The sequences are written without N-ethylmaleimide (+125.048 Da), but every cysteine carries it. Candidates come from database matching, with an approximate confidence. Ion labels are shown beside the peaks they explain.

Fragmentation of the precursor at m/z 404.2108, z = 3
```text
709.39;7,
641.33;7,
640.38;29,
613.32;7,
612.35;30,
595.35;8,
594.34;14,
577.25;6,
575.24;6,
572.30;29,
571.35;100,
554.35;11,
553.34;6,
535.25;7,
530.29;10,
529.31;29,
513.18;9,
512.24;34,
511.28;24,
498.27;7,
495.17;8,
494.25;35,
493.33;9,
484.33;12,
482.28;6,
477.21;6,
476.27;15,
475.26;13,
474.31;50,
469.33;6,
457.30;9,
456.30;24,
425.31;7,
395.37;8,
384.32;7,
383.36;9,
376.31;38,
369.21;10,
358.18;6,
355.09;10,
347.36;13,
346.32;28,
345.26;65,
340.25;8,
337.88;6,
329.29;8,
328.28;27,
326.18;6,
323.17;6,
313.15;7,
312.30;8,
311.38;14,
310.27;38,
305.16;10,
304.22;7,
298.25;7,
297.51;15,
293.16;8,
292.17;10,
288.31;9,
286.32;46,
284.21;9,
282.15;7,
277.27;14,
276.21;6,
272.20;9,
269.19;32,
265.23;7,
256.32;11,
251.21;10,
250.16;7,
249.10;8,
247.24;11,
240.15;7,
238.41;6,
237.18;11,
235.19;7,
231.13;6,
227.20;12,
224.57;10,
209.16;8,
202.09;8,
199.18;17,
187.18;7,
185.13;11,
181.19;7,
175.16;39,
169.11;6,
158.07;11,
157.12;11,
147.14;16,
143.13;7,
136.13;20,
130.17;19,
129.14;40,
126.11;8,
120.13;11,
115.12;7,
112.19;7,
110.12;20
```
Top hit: no reliable match

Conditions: The study covers Homo sapiens and Mus musculus. The study asks whether disrupting selenocysteine metabolism upstream of GPX4 drives oxidative cell death, measuring protein S-cysteinylation. PSTK-knockout human HT-1080 cells and Txnrd1-knockout mouse Pfa1 cells were treated with or without buthionine sulfoximine to deplete glutathione, in the presence of liproxstatin-1, and cysteinylated, NEM-capped and unmodified cysteines were quantified in the same run. The sample: extract: in-gel tryptic digest. Proteins were subjected to digestion with trypsin. Acquisition: HCD on Orbitrap Fusion Lumos. Expect fragment mass errors of up to 0.5 m/z.